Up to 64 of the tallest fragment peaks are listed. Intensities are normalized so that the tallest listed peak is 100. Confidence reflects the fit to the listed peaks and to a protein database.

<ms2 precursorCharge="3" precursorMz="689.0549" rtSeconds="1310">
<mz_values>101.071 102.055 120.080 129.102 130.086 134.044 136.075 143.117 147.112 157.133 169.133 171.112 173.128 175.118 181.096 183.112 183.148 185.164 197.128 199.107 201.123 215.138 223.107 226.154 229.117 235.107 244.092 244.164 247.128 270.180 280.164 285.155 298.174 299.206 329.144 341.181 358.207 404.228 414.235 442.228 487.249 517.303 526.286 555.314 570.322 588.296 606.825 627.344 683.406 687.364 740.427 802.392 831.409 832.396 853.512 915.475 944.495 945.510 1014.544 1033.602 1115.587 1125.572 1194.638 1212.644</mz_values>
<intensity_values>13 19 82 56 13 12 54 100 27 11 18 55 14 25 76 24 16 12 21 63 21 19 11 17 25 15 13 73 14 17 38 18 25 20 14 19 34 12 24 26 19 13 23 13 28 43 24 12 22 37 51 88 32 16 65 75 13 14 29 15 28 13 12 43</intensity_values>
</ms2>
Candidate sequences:
1) (cam)-LKDGVGLLPTVLDVTENPK, 85%
Mods: carbamidomethylation on the N-terminus
Molecular formula: C92H157N23O30
Calculated monoisotopic mass: 2064.1467 Da
Intensity explained: 69%
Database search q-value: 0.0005
Observed mass: 2064.143 Da
Order taken from the database: G4-V5
Labelled peaks:
imm(E): 102.06
y1-H2O: 129.10
y1-NH3: 130.09
a1: 143.12
y1: 147.11
b1: 171.11
int(TV-CO): 173.13
int(TV-H2O): 183.11
b3-NH3++: 199.11
int(TV): 201.12
y2-H2O: 226.15
int(LD): 229.12
int(EN): 244.09
y2: 244.16
int(VGL): 270.18
int(PTV-H2O): 280.16
int(PTV): 298.17
b2: 299.21
int(DGVG): 329.14
y3-NH3: 341.18
y3: 358.21
b3: 414.24
y4: 487.25
b10-H2O++: 517.30
int(PTVLD): 526.29
b5: 570.32
y5: 588.30
y11++: 606.83
b6: 627.34
y6: 687.36
b7: 740.43
y7: 802.39
b8: 853.51
y8: 915.48
y9: 1014.54
b10-H2O: 1033.60
y10: 1115.59
y11-H2O: 1194.64
y11: 1212.64

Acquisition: The enzyme used for digestion was trypsin. Acquisition: HCD on Q Exactive HF.